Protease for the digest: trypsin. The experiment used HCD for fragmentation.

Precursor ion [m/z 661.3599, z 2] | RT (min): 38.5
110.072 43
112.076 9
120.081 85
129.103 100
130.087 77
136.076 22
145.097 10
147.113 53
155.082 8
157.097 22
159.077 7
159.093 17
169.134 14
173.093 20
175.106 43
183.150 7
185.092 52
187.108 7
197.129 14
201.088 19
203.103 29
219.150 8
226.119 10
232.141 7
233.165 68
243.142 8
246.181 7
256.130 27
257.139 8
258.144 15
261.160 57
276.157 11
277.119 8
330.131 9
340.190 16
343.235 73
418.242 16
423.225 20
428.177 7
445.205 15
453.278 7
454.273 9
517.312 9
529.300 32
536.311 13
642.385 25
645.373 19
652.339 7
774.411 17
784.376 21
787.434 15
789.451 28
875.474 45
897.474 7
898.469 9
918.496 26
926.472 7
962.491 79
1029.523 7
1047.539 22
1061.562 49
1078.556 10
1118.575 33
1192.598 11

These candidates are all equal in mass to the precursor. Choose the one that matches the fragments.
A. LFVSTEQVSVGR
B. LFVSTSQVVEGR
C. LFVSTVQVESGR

A, i.e. LFVSTEQVSVGR. The counts of b and y ions that match are 9 for A, 6 for B and 6 for C.

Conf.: near certain
Assigned peaks: 120.08 immonium F | 232.14 y2 | 233.17 a2 | 261.16 b2 | 418.24 y4 | 517.31 y5 | 645.37 y6 | 774.41 y7 | 875.47 y8 | 962.49 y9 | 1061.56 y10